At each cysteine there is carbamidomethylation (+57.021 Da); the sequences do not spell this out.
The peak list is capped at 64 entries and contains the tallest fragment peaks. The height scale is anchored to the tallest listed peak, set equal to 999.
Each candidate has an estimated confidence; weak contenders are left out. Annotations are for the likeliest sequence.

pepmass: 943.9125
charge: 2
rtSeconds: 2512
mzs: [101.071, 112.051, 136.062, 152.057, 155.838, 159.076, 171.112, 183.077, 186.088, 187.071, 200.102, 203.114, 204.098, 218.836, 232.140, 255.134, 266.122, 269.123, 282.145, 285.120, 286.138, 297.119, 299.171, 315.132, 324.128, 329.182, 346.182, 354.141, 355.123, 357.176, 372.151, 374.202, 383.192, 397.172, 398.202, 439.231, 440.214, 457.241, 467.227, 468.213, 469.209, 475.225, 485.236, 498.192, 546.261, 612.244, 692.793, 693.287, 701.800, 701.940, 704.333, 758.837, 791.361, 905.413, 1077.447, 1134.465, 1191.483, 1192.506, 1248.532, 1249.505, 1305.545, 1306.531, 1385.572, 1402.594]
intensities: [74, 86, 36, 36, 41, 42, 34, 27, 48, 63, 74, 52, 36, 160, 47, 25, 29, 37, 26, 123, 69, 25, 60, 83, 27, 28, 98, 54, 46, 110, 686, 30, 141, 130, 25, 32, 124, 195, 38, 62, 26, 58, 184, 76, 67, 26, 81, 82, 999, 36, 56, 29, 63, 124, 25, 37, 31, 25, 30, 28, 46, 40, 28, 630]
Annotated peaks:
* 232.140 = y2 +GR
* 346.182 = y3 +N
* 475.225 = y4 +E
* 546.261 = y5 +A
* 704.333 = y7 +GT
* 791.361 = y8 +S
* 905.413 = y9 +N
* 1077.447 = y11 +GD
* 1134.465 = y12 +G
* 1191.483 = y13 +G
* 1248.532 = y14 +G
* 1305.545 = y15 +G
* 1402.594 = y16 +P
* 701.800 = y16²⁺
* 187.071 = b2 +DA
* 315.132 = b3 +Q
* 372.151 = b4 +G
* 485.236 = b5 +L
* 1385.572 = y16-NH3
* 692.793 = y16-H2O²⁺
* 693.287 = y16-NH3²⁺
* 297.119 = b3-H2O
* 354.141 = b4-H2O
* 355.123 = b4-NH3
* 467.227 = b5-H2O
* 468.213 = b5-NH3
* 159.076 = a2
* 457.241 = a5
* 171.112 = int. GL
* 186.088 = int. QG
* 200.102 = int. AQ
* 269.123 = int. PGGG
* 299.171 = int. QGL
* 101.071 = imm(Q)
Rank 1: DAQGLPGGGGGDNSGTAENGR
Match confidence: confident
Formula: C72H115N27O33
Calculated mass: 1885.8151 Da
Backbone bonds with an ion: 16 of 20
Protein: R3H domain-containing protein 2 (R3HDM2, Q9Y2K5)
Organism: Homo sapiens
Measured neutral mass: 1885.810 Da

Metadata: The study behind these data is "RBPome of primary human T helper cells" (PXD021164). The sample analysed here came from Homo sapiens. Experimental condition: material: CD4+ T helper cells (TH0 culture); treatment: UV crosslinking; extract: oligo-dT RNA interactome capture eluate, RNase treated. Digest: trypsin. How were the spectra acquired? On Q Exactive HF, using HCD.